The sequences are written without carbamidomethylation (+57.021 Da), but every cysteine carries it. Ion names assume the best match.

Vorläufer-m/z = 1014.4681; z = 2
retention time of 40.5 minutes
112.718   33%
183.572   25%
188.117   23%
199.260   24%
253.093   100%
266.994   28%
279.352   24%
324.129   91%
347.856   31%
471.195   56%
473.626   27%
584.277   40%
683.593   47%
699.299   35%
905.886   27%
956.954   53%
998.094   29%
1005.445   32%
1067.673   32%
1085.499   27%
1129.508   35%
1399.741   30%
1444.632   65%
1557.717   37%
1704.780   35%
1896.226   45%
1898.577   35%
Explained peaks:
  1129.508 y10
  1444.632 y13
  1557.717 y14
  1704.780 y15
  956.954 y17++
  253.093 b2
  324.129 b3
  471.195 b4
  584.277 b5
  699.299 b6
  905.886 b16++
  1005.445 parent-H2O++
Leading candidate: DHAFIDTVGKDDEETHAK (90%)
Error: -0.8 ppm; Share of listed intensity explained: 57%; Cleavages seen: 8 of 17; Observed mass: 2026.922 Da

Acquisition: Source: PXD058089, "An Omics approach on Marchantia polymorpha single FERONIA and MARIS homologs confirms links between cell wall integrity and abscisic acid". Species of origin: Marchantia polymorpha. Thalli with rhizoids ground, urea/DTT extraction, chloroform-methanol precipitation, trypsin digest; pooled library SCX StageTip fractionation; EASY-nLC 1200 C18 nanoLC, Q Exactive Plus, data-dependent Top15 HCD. Proteins were proteolysed with trypsin. MS/MS on Q Exactive Plus, fragmentation by HCD.